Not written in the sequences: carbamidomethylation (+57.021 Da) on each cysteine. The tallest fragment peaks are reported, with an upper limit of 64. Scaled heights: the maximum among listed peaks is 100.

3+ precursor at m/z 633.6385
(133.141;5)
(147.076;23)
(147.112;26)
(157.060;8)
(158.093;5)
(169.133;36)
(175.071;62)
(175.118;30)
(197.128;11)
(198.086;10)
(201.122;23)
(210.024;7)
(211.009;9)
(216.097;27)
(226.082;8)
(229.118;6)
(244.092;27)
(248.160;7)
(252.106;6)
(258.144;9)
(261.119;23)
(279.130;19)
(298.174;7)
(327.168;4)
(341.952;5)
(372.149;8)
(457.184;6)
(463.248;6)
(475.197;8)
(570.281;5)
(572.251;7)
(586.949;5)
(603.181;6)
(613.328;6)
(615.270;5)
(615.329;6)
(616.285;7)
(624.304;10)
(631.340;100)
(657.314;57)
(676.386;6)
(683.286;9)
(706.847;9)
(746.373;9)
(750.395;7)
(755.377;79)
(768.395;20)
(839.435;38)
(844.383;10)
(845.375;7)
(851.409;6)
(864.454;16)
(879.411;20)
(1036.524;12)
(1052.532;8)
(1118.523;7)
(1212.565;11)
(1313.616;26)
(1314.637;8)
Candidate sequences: {"SSSQPVTCNVAHPATNTK": "near certain, 99%"}
Share of listed intensity explained: 70%; Bond coverage: 12 of 17
Peaks accounted for: 147.112: y1, 248.160: y2, 463.248: y4, 631.340: y6, 768.395: y7, 839.435: y8, 1052.532: y10, 1212.565: y11, 1313.616: y12, 657.314: y12^2+, 706.847: y13^2+, 755.377: y14^2+, 175.071: b2, 613.328: y6-18, 750.395: y7-18, 746.373: y14-18^2+, 157.060: b2-18, 244.092: b3-18, 372.149: b4-18, 147.076: a2, 169.133: internal PV-28, 197.128: internal PV, 198.086: internal SQ-18, 201.122: internal VT, 216.097: internal SQ, 298.174: internal PVT, 475.197: internal VTCN, 572.251: internal PVTCN

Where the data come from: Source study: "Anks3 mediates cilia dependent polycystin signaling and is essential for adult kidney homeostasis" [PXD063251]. Species sampled: Mus musculus. Sample details: strain: Pkd1 flox/flox; Pax8rtTA; TetOCre; material: primary kidney cell culture; extract: anti-Anks3 immunoprecipitate, 75 kDa gel band. The proteins underwent trypsin digestion. Acquisition instrument: Q Exactive Plus.